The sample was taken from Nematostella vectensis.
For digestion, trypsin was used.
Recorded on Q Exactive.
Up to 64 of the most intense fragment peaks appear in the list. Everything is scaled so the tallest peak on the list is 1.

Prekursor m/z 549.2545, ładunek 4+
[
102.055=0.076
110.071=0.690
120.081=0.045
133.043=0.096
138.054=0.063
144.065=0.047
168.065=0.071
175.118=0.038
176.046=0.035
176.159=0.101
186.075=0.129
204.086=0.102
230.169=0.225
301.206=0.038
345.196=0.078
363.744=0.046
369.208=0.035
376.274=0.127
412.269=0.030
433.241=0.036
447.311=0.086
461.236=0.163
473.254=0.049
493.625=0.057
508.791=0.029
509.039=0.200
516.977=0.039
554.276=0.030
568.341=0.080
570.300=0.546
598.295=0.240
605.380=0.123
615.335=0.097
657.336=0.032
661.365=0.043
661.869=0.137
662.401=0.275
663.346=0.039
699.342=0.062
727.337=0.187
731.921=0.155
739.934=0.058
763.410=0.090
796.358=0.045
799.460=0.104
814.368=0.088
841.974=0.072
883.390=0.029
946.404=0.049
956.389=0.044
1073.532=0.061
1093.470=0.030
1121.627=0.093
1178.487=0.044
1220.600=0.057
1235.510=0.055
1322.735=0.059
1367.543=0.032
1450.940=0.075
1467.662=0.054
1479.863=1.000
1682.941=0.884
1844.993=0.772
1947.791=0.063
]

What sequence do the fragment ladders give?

The neutral mass of the precursor (m/z 549.2545, 4+) is 2192.989 Da.

y ladder as read from the C-terminus, with water plus a proton (19.018) as the base:
y1 376.274: +357.256 = K(+229.16)
y2 447.311: +71.037 = A
y4 605.380: +158.069 = possibly A + S, or G + T (order not shown)
y5 662.401: +57.021 = G
y6 799.460: +137.059 = H
y ion 1073.532: +274.072 = possibly C(+57.02) + N (order not shown)
y ion 1220.600: +147.068 = F
y ion 1467.662: +247.062 = possibly C(+57.02) + S (order not shown)
How far from the last y ion to MH+? 726.33 = an unresolved gap

b series, N-terminal residue first, counted from a proton (1.007):
b1 301.206: +300.199 = A with the terminal +229.16
b2 461.236: +160.030 = C(+57.02)
b3 598.295: +137.059 = H
b4 727.337: +129.042 = E
b5 814.368: +87.031 = S
b ion 1178.487: +364.119 = an unresolved gap
b ion 1235.510: +57.023 = G

The complement of y 1220.600 lies 160.04 from b 814.368: C(+57.02)
The complement of y 1073.532 lies 57.02 from b 1178.487: G
The complement of y 799.460 lies 160.03 from b 1235.510: C(+57.02)

These singly charged ions give only part of the sequence: [TMT6plex]-AC[Carbamidomethyl]HESC[Carbamidomethyl]FGGC[Carbamidomethyl]HG[158.069 Da]AK[TMT6plex].

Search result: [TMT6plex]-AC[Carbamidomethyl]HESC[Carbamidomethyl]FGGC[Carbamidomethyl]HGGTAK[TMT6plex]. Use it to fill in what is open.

- GT: calculated 158.069, observed 158.069
Whole peptide: calculated 2192.992 Da, measured 2192.989.

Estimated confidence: near certain, 99%
Identified fragments: 376.274 y1; 447.311 y2; 605.380 y4; 662.401 y5; 799.460 y6; 1073.532 y9; 1220.600 y10; 1467.662 y12; 301.206 b1; 461.236 b2; 598.295 b3; 727.337 b4; 814.368 b5; 1178.487 b8; 1235.510 b9; 796.358 b5-H2O; 956.389 b6-H2O; 433.241 a2; 570.300 a3; 699.342 a4; 102.055 immonium E; 110.071 immonium H; 120.081 immonium F; 133.043 immonium C(cam); 230.169 whole tag